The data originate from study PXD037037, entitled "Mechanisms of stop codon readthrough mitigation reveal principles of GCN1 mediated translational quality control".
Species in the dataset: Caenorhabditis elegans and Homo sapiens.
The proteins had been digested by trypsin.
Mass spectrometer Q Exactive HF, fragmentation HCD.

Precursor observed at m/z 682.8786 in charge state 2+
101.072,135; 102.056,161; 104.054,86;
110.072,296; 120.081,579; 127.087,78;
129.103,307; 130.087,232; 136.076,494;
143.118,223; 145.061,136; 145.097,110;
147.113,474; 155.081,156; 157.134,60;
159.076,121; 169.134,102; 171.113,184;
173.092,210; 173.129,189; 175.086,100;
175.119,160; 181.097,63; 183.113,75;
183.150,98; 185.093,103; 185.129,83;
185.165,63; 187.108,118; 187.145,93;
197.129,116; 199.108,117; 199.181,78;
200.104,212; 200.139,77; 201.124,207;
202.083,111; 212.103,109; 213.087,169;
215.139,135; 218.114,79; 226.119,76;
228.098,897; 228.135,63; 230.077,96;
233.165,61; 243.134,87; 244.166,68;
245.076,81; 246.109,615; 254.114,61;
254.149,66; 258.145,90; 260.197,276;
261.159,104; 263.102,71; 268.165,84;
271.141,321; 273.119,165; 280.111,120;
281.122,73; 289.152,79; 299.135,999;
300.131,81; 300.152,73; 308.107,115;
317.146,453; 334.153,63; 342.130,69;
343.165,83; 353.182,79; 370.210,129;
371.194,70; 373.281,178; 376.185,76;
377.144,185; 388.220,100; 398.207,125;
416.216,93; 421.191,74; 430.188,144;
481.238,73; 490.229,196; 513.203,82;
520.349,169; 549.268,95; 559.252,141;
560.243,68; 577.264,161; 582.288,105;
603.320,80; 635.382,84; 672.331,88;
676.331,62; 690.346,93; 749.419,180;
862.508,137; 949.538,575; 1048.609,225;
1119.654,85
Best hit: SGTAVSLNDFIIK
Confidence: near certain
Could also be: none in contention
Precursor mass error: +5.8 ppm
Bond coverage: 11 of 12
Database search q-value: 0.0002
Protein match: 2-oxoacid dehydrogenase acyltransferase catalytic domain-containing protein (dlat-2, O45279)
Residues: 147-159
Identified fragments: 147.113 -> y1 | 260.197 -> y2 | 373.281 -> y3 | 520.349 -> y4 | 635.382 -> y5 | 749.419 -> y6 | 862.508 -> y7 | 949.538 -> y8 | 1048.609 -> y9 | 1119.654 -> y10 | 145.061 -> b2 | 246.109 -> b3 | 317.146 -> b4 | 416.216 -> b5 | 129.103 -> y1-H2O | 130.087 -> y1-NH3 | 228.098 -> b3-H2O | 299.135 -> b4-H2O | 398.207 -> b5-H2O | 218.114 -> a3 | 289.152 -> a4 | 388.220 -> a5 | 143.118 -> internal AV-CO | 145.097 -> internal TA-CO | 155.081 -> internal TA-H2O | 159.076 -> internal GT | 171.113 -> internal AV | 173.092 -> internal TA | 173.129 -> internal SL-CO | 183.113 -> internal SL-H2O | 187.108 -> internal VS | 200.139 -> internal LN-CO | 201.124 -> internal SL | 202.083 -> internal ND-CO | 228.135 -> internal LN | 230.077 -> internal ND | 233.165 -> internal FI-CO | 258.145 -> internal AVS | 261.159 -> internal FI | 263.102 -> internal DF | 376.185 -> internal DFI | 377.144 -> internal NDF | 490.229 -> internal LNDF | 120.081 -> immonium F